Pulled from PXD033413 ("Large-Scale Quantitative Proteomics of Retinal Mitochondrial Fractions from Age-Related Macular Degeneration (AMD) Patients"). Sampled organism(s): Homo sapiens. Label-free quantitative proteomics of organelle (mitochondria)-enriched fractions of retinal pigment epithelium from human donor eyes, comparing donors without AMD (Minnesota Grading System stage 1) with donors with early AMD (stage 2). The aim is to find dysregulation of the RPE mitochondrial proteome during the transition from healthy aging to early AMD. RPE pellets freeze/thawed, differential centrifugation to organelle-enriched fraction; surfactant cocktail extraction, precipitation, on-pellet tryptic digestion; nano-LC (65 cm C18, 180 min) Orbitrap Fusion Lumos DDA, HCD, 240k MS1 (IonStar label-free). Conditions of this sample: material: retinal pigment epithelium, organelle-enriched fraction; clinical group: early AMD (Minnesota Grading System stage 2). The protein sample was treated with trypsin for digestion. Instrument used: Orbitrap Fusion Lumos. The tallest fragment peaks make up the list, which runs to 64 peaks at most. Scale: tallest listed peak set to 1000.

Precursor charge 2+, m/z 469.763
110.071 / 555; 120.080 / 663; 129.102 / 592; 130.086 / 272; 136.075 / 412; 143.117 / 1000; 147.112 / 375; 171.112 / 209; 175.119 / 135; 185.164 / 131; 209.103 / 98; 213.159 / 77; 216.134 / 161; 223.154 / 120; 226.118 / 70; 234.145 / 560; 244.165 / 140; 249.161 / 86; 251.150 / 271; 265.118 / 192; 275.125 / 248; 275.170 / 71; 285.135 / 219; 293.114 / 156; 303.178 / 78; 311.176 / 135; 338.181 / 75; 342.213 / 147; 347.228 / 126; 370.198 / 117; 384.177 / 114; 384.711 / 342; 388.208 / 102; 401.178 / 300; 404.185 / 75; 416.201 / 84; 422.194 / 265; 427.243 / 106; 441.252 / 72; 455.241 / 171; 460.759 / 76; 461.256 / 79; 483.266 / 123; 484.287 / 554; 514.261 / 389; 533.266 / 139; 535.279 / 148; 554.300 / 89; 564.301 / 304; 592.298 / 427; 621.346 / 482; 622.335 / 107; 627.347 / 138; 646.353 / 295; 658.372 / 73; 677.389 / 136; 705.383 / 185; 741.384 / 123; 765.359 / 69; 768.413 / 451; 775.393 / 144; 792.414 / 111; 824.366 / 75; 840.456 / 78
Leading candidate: GLFHHISK (99%)
Elemental formula: C44H67N13O10
Calculated mass: 937.5134 Da
Bonds covered: 7 of 7
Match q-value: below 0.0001
Organism: Homo sapiens
Precursor neutral mass: 937.511 Da
What each peak is: y1 147.112 | y2 234.145 | y3 347.228 | y4 484.287 | y5 621.346 | y5++ 311.176 | y6 768.413 | y6++ 384.711 | y7++ 441.252 | b2 171.112 | b4 455.241 | b5 592.298 | b6 705.383 | b7 792.414 | y1-H2O 129.102 | y1-NH3 130.086 | y2-H2O 216.134 | a2 143.117 | a4 427.243 | a5 564.301 | a6 677.389 | precursor-H2O++ 460.759 | internal-HI-CO 223.154 | internal-HI 251.150 | internal-HH 275.125 | internal-FH 285.135 | internal-HIS 338.181 | internal-HHI 388.208 | internal-FHH 422.194 | internal-LFHH 535.279 | immonium H 110.071 | immonium F 120.080 | precursor-H2O++ isotope 461.256